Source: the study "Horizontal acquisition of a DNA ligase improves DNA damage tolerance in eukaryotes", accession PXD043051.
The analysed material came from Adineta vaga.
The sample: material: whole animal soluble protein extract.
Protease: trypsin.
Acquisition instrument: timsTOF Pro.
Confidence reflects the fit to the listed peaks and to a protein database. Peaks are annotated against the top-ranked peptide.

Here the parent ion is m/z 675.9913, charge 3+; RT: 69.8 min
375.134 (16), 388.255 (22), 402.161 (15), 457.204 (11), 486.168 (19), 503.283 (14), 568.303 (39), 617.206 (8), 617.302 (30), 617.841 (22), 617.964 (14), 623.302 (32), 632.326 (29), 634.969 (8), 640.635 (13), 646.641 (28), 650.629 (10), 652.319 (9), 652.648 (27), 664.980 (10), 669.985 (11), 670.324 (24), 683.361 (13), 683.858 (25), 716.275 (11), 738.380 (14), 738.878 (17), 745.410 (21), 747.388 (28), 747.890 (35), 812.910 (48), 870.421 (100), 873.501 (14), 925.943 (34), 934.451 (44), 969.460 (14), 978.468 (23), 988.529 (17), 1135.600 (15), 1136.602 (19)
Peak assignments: 747.890: y12^2 13C, 632.326: y5, 747.388: y12^2, 670.324: precursor-17^3, 388.255: y3, 617.841: y10^2, 738.878: y12-17^2, 738.380: y12-18^2, 503.283: y4, 969.460: y16-17^2, 683.361: y11^2, 669.985: precursor-18^3, 652.319: y16^3
Best match: AAQDM(+15.99)QMIFDKVEDIQK (85%) / other (15%)
Chemical formula: C86H140N22O30S2
Precursor error: -1.3 ppm
Explained intensity: 28%
Cleavages seen: 7 of 16
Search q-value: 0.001
Order not shown by the fragments: A2-M5, I8-V12, I15-K17